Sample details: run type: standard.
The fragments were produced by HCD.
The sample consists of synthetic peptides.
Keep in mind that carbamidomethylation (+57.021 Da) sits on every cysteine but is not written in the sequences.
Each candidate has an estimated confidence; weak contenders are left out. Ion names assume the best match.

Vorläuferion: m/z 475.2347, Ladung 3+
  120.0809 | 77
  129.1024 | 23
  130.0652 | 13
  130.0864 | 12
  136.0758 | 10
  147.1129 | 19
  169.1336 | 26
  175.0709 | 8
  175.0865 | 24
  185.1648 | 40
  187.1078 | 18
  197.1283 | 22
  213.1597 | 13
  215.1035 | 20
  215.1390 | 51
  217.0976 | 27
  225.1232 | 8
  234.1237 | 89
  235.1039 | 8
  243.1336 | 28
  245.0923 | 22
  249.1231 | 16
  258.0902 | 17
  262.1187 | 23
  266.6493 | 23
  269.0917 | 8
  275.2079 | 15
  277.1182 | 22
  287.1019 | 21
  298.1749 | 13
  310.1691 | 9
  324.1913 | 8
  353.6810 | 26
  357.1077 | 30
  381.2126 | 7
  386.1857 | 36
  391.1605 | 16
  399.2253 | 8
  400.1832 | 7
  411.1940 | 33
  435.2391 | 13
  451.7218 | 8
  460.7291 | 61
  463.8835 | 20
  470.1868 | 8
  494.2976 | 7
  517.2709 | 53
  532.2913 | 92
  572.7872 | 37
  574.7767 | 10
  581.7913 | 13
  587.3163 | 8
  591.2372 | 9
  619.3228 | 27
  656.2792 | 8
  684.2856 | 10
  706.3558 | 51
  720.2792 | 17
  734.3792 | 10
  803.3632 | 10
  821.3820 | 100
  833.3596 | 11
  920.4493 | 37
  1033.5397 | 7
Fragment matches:
* 147.1129 = y_1 +K
* 275.2079 = y_2 +K
* 435.2391 = y_3 +C
* 532.2913 = y_4 +P
* 266.6493 = y_4(2+)
* 619.3228 = y_5 +S
* 310.1691 = y_5(2+)
* 706.3558 = y_6 +S
* 353.6810 = y_6(2+)
* 821.3820 = y_7 +D
* 411.1940 = y_7(2+)
* 920.4493 = y_8 +V
* 460.7291 = y_8(2+)
* 1033.5397 = y_9 +L
* 517.2709 = y_9(2+)
* 581.7913 = y_10(2+) +E
* 262.1187 = b_2 +NF
* 391.1605 = b_3 +E
* 129.1024 = y_1-H2O
* 130.0864 = y_1-NH3
* 451.7218 = y_8-H2O(2+)
* 572.7872 = y_10-H2O(2+)
* 245.0923 = b_2-NH3
* 234.1237 = a_2
* 175.0709 = int SS
* 185.1648 = int LV-CO
* 187.1078 = int VD-CO
* 213.1597 = int LV
* 215.1035 = int VD
* 215.1390 = int EL-CO
* 225.1232 = int EL-H2O
* 243.1336 = int EL
* 249.1231 = int FE-CO
* 258.0902 = int PC
* 277.1182 = int FE
* 386.1857 = int PCK
* 120.0809 = immonium F
Peptide call: NFELVDSSPCKK
Estimated confidence: very strong
Theoretical neutral mass: 1422.6813 Da
Intensity explained: 76%
Bond coverage: 10 of 11
Neutral mass: 1422.682 Da